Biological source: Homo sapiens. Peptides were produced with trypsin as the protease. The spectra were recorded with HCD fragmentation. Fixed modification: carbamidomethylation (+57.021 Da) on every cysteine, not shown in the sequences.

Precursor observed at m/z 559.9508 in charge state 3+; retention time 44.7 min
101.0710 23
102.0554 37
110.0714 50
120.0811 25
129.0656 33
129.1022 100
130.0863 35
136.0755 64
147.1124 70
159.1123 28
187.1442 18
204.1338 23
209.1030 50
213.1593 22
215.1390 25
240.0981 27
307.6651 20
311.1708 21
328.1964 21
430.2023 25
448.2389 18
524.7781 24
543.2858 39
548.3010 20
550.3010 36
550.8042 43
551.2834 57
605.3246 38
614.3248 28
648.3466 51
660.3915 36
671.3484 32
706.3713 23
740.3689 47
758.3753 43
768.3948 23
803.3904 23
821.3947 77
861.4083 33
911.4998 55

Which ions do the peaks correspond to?
129.1022 y1-H2O
130.0863 y1-NH3
147.1124 y1
307.6651 b6++
430.2023 b4
543.2858 b5
548.3010 y6
605.3246 y7
614.3248 b6
671.3484 b7
706.3713 y8
740.3689 b8-H2O
758.3753 b8
803.3904 y9-H2O
821.3947 y9

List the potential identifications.
RASDLAGSVDTGSAGSVK (secure)

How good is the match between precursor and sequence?
Referenced to the computed m/z of 559.9516, the error is -1.4 ppm.

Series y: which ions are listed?
y1, y6, y7, y8 and y9.

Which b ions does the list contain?
b4, b5, b6, b7 and b8.